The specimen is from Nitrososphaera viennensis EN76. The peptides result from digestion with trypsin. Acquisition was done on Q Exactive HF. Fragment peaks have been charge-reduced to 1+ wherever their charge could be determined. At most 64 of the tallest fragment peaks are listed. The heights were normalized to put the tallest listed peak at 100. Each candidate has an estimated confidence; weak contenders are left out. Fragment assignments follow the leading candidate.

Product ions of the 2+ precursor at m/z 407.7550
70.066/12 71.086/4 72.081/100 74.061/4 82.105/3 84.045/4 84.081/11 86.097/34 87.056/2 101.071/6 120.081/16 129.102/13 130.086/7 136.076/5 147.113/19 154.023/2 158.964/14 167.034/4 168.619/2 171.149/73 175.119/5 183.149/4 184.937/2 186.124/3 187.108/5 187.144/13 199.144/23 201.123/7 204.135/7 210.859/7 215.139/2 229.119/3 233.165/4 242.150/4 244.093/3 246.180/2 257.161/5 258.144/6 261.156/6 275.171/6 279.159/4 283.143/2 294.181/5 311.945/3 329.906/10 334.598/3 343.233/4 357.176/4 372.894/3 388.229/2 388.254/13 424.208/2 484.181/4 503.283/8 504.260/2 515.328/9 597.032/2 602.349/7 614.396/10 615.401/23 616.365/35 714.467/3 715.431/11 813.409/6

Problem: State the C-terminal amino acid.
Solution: K, that is, lysine.

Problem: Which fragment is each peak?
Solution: 147.113 (y1 +K); 275.171 (y2 +Q); 388.254 (y3 +L); 503.283 (y4 +D); 616.365 (y5 +L); 715.431 (y6 +V); 199.144 (b2 +VV); 129.102 (y1-H2O); 130.086 (y1-NH3); 257.161 (y2-H2O); 258.144 (y2-NH3); 171.149 (a2); 201.123 (int. LD-CO); 229.119 (int. LD); 242.150 (int. LQ); 357.176 (int. DLQ); 72.081 (imm(V)); 84.045 (imm(Q-NH3)); 84.081 (imm(K-NH3)); 86.097 (imm(L/I)); 101.071 (imm(Q))

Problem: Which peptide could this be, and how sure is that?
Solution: VVLDLQK (confidence 0.99)

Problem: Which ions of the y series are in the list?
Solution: y1, y2, y3, y4, y5 and y6.